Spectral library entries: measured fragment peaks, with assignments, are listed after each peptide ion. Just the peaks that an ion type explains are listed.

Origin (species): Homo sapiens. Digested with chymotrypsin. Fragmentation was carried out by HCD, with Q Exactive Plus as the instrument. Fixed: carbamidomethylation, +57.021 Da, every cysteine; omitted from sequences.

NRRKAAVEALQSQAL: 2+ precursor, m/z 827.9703
ion 171.1131: 1 internal AV
ion 216.0983: 3 internal QS
ion 254.1243: 2 b2-NH3
ion 271.1510: 2 b2
ion 287.1354: 3 internal SQA
ion 313.1871: 3 y3-H2O
ion 331.1983: 2 y3
ion 418.2322: 1 y4
ion 427.2524: 2 b3
ion 463.2686: 6 b8^2
ion 498.7902: 1 b9^2
ion 528.2777: 2 y5-H2O
ion 546.2897: 2 y5
ion 555.3328: 5 b10^2
ion 610.8459: 3 b11-NH3^2
ion 619.3597: 9 b11^2
ion 653.8686: 5 b12-H2O^2
ion 662.8740: 5 b12^2
ion 717.9017: 2 b13-H2O^2
ion 718.3923: 7 b13-NH3^2
ion 726.9042: 13 b13^2
ion 730.4089: 2 y7
ion 753.9103: 7 b14-NH3^2
ion 762.4244: 13 b14^2
ion 770.9442: 2 y14^2
ion 779.4591: 2 b7-NH3
ion 818.9662: 11 precursor-H2O^2
ion 819.4578: 100 precursor-NH3^2
ion 908.5087: 3 b8-NH3
ion 925.5324: 6 b8
ion 1092.6147: 3 b10-NH3
ion 1109.6433: 1 b10
ion 1220.6859: 4 b11-NH3
ion 1228.6875: 2 y12
ion 1384.7747: 3 y13
Match confidence: confident